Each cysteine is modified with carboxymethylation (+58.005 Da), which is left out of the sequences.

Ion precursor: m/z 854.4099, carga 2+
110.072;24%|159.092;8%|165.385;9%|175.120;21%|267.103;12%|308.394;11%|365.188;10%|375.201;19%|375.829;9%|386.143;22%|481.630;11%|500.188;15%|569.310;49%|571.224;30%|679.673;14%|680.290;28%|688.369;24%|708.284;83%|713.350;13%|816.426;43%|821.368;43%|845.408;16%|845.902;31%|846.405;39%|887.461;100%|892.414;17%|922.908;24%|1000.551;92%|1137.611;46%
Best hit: CLE(-h2o)NAHLAQALEAER (85%) or something unlisted (15%)
Modifications: dehydration on E3
Theoretical neutral mass: 1706.8046 Da
Precursor error: +0.4 ppm
Explained intensity: 86%
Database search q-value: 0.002
Protein match: Myosin phosphatase Rho-interacting protein (MPRIP, Q6WCQ1)
Organism: Homo sapiens
Precursor neutral mass: 1706.805 Da
Order not fixed by the main ion series: C1-E3, A10-E12, A13-E14
Annotation: 887.461 y8+ | 1000.551 y9+ | 708.284 b6+ | 569.310 y10++ | 1137.611 y10+ | 821.368 b7+ | 816.426 y7+ | 846.405 parent-NH3++ isotope | 845.902 parent-NH3++ | 571.224 b5+ | 680.290 a6+ | 110.072 immonium H | 688.369 y6+ | 386.143 b3+ | 175.120 y1+ | 375.201 y3+ | 892.414 b8+ | 845.408 parent-H2O++ | 500.188 b4+

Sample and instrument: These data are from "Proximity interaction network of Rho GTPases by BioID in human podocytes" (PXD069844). The sample originates from Homo sapiens. Recorded for this sample: material: immortalized podocytes, streptavidin pulldown; treatment: BioID bait Rac1; genotype: wild type. Protease used: trypsin. MS instrument: Orbitrap Fusion.